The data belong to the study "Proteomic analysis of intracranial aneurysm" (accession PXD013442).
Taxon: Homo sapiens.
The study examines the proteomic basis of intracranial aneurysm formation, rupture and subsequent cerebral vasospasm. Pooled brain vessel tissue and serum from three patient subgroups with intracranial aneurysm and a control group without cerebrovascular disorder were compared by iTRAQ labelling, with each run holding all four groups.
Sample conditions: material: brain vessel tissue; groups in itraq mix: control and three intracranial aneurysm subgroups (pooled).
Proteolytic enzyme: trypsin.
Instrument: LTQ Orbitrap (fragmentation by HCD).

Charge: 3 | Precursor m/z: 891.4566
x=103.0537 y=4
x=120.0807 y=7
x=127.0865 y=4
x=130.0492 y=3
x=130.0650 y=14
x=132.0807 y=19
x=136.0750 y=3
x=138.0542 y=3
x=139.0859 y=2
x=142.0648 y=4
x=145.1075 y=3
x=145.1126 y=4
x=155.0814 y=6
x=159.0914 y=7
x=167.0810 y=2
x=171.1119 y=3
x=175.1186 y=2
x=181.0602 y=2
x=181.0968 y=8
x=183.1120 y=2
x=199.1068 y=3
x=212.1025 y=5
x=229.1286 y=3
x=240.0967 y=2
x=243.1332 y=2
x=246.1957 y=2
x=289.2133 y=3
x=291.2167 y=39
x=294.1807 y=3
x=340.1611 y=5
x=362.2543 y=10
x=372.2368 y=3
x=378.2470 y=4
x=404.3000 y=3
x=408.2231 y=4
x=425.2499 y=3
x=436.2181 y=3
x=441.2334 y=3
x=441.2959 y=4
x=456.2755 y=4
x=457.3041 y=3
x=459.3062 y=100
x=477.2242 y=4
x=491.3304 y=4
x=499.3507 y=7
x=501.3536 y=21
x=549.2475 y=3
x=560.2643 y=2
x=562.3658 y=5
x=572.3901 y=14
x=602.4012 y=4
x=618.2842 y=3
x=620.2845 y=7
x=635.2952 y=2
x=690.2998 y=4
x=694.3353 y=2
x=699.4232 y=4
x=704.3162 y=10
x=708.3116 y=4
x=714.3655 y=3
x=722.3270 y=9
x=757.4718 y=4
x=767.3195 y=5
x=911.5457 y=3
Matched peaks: 291.2167 y1 +K[+144.1021] | 362.2543 y2 +A | 459.3062 y3 +P | 572.3901 y4 +L | 757.4718 y6 +GQ | 911.5457 y8 +PG | 456.2755 y8++ | 477.2242 b3 +[+144.1021]-C[+71.0371]SA | 635.2952 b5 +TG | 722.3270 b6 +S | 441.2959 y3-H2O | 560.2643 b4-H2O | 704.3162 b6-H2O | 694.3353 a6 | 127.0865 int. GP-CO | 155.0814 int. GP | 171.1119 int. PT-CO | 181.0968 int. PT-H2O | 199.1068 int. PT | 212.1025 int. GGP | 243.1332 int. LE | 340.1611 int. PGGQ | 441.2334 int. PTLE | 159.0914 immonium W
Assignment: [+144.1021]-C[+71.0371]SATGSPTPTLEWTGGPGGQLPAK[+144.1021]
P(correct): 40%
Lower-ranked matches: anything else (confidence 60%)
Observed mass: 2671.348 Da